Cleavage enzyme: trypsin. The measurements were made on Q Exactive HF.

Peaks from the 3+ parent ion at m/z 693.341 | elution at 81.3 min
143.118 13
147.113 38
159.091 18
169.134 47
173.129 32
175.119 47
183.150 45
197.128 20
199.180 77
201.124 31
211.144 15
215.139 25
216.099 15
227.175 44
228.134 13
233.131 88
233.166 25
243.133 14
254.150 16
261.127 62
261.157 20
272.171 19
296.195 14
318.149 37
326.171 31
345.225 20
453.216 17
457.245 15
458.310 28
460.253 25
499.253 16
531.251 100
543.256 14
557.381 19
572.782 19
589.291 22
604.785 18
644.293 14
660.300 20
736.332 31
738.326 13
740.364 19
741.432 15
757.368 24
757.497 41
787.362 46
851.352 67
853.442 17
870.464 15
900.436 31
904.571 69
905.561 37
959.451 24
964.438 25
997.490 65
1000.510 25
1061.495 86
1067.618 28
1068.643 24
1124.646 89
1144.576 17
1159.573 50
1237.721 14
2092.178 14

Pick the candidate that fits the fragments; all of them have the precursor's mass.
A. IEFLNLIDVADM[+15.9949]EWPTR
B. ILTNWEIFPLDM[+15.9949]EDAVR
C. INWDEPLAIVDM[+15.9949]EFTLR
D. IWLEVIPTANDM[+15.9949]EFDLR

B, sequence ILTNWEIFPLDM[+15.9949]EDAVR. b and y ions matched: 2 for A, 12 for B, 2 for C and 1 for D.

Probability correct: 0.90
Marked peaks:
175.12: y1 +R
345.23: y3 +AV
460.25: y4 +D
589.29: y5 +E
736.33: y6 +M[+15.9949]
851.35: y7 +D
964.44: y8 +L
1061.50: y9 +P
531.25: y9^2
604.79: y10^2 +F
227.18: b2 +IL
870.46: b7
787.36: y7-CH4SO
997.49: y9-CH4SO
499.25: y9-CH4SO^2
572.78: y10-CH4SO^2
740.36: b6-NH3
853.44: b7-NH3
1000.51: b8-NH3
199.18: a2
326.17: internal-PLD
543.26: internal-NWEI
159.09: imm(W)